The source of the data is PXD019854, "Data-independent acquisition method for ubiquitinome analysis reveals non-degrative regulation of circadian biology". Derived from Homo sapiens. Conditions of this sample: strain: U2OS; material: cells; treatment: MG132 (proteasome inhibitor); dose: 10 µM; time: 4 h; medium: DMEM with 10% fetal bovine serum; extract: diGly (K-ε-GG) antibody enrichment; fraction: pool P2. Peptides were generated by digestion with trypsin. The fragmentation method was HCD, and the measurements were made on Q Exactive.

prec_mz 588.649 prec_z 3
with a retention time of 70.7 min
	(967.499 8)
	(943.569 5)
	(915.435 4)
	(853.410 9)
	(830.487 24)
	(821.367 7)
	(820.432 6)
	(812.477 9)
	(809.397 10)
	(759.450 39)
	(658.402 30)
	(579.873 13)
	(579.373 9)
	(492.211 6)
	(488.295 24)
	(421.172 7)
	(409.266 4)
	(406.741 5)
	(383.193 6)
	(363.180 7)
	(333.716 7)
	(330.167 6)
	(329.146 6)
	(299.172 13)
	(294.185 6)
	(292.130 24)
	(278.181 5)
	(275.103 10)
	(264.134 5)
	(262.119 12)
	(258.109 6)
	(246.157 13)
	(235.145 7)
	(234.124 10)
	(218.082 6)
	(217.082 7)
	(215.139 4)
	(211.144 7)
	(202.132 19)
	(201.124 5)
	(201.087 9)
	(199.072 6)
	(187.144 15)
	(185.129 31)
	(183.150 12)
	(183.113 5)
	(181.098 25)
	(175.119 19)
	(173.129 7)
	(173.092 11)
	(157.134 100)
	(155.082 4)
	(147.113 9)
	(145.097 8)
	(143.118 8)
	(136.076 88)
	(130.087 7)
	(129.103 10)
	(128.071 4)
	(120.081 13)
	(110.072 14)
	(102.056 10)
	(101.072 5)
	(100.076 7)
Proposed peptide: YQEALSELATAVK[GG]AR
Confidence: 99%
Mods: a diglycine remnant of ubiquitin on K13 | Formula: C76H126N22O26 | Calculated mass: 1762.9214 Da | Share of listed intensity explained: 41% | Backbone bonds with an ion: 11 of 14 | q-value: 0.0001 | Species: Homo sapiens | Measured neutral mass: 1762.925 Da | Order taken from the database: Y1-Q2, L5-E7
Identified fragments:
| m/z | ion |
|---|---|
| 101.072 | imm Q |
| 102.056 | imm E |
| 136.076 | imm Y |
| 175.119 | y1 |
| 246.157 | y2 |
| 264.134 | a2 |
| 275.103 | b2-NH3 |
| 292.130 | b2 |
| 294.185 | y4^2 |
| 329.146 | internal-QEA |
| 330.167 | internal-LSE |
| 406.741 | y7-H2O^2 |
| 421.172 | b3 |
| 488.295 | y3 |
| 492.211 | b4 |
| 658.402 | y5 |
| 759.450 | y6 |
| 812.477 | y7-H2O |
| 821.367 | b7 |
| 830.487 | y7 |
| 943.569 | y8 |